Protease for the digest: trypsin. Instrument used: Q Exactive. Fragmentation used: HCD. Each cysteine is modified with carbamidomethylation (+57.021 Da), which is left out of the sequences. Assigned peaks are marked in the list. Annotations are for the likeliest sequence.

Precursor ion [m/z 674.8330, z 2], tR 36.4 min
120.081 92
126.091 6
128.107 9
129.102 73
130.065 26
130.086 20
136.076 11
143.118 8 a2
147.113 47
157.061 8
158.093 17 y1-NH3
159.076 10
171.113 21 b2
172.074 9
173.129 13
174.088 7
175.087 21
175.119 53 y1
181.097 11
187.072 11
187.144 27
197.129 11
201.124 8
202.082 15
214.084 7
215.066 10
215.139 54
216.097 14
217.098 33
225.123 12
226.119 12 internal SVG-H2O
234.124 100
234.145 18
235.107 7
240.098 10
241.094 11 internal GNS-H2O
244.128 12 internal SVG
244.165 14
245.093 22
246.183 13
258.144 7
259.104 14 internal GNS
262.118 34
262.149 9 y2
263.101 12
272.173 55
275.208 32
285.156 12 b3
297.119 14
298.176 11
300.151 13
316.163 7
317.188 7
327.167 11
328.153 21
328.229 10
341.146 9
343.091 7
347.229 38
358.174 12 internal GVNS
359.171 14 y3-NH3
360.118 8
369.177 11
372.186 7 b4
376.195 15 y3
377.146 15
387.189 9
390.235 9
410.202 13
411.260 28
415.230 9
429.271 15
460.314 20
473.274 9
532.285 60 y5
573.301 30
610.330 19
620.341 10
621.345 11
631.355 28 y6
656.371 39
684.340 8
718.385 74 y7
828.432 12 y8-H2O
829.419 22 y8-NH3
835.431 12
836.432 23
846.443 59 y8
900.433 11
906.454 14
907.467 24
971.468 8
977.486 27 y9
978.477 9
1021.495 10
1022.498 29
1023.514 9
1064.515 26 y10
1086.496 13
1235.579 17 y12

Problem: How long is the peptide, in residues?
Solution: The peptide has 13 residues.

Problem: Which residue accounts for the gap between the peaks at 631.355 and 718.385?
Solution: The residue matching the gap of 87.030 is serine (S), residue mass 87.032.

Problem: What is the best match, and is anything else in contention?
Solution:
1. IGNSMQSVGVNSR (90%)

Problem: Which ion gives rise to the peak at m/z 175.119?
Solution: What appears at m/z 175.119 is y1, namely the last residue (R), charge 1+.

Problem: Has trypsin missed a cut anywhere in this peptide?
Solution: No site was missed.